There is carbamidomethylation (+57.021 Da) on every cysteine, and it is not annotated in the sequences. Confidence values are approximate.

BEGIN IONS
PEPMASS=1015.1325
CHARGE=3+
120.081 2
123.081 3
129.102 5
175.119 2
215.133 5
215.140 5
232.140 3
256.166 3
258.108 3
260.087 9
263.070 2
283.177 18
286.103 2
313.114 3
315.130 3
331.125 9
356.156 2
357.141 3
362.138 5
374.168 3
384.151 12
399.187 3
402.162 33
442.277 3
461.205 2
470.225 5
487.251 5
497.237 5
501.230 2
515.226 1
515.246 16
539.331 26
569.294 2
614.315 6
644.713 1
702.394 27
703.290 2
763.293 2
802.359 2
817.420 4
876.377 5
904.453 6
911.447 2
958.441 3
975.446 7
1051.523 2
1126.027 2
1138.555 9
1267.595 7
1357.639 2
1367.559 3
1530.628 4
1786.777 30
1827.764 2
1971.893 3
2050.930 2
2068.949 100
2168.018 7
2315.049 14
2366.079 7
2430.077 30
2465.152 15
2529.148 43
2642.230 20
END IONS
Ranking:
* SGDAAIVDM(ox)VPGKPM(diox)CVESFSDYPPLGR (fairly high, 85%)
* anything else (very low, 15%)
Mass error: -0.5 ppm; Cleavages seen: 20 of 27; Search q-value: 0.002; Neutral mass: 3042.376 Da; Order not fixed by the main ion series: S1-D3, G12-K13, P14-V17, P25-L26
Ions assigned: 120.081: Imm-F | 175.119: y1 | 232.140: y2 | 256.166: int. AAI | 258.108: int. DAA | 260.087: b3 | 263.070: int. DM(ox) | 283.177: int. PGK | 313.114: b4-H2O | 315.130: int. GDAA | 331.125: b4 | 362.138: int. VDM(ox) | 374.168: a5 | 384.151: b5-H2O | 402.162: b5 | 442.277: y4 | 461.205: int. VDM(ox)V | 487.251: a6 | 497.237: b6-H2O | 515.246: b6 | 539.331: y5 | 614.315: b7 | 702.394: y6 | 703.290: int. PGKPM(diox)C | 817.420: y7 | 876.377: b9 | 904.453: y8 | 911.447: b10-CH4SO | 975.446: b10 | 1051.523: y9 | 1138.555: y10 | 1267.595: y11 | 1786.777: y15 | 1971.893: y17 | 2050.930: y18-H2O | 2068.949: y18 | 2168.018: y19 | 2315.049: y20 | 2366.079: y21-CH4SO | 2430.077: y21 | 2465.152: y22-CH4SO | 2529.148: y22 | 2642.230: y23

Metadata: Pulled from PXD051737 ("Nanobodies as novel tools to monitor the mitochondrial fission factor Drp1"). Species of origin: Homo sapiens. Sample conditions: strain: HEK293; material: cell lysate pull-down (bound fraction); extract: nanotrap immunoprecipitation. The protein sample was treated with trypsin for digestion. Mass spectrometer: Q Exactive HF. Multiply charged fragments may be listed at their singly charged m/z, since the data were charge-deconvoluted.